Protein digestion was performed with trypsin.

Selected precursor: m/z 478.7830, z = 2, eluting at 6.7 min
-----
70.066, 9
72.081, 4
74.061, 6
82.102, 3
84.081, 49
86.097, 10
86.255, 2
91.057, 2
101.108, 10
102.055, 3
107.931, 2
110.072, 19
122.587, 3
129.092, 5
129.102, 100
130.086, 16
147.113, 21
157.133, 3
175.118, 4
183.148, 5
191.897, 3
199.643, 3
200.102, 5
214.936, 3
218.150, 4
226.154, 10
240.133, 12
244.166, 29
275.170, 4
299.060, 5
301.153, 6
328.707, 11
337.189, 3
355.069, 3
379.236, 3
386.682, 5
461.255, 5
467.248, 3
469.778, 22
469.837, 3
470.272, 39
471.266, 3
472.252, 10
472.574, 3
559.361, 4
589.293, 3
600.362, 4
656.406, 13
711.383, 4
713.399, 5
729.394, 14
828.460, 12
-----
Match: KVEKPMPK
Est. probability: 0.99
Modified residues: none | Formula: C43H77N11O11S | Theoretical neutral mass: 955.5525 Da | Precursor error: -1.1 ppm | Explained intensity: 68%
Fragment annotation: 70.066 (imm P); 72.081 (imm V); 84.081 (imm K-NH3); 101.108 (a1); 102.055 (imm E); 129.102 (y1-H2O); 130.086 (y1-NH3); 147.113 (y1); 226.154 (y2-H2O); 244.166 (y2); 469.778 (parent-H2O^2); 470.272 (parent-NH3^2); 472.252 (y4); 600.362 (y5); 711.383 (y6-H2O); 713.399 (b6); 729.394 (y6); 828.460 (y7)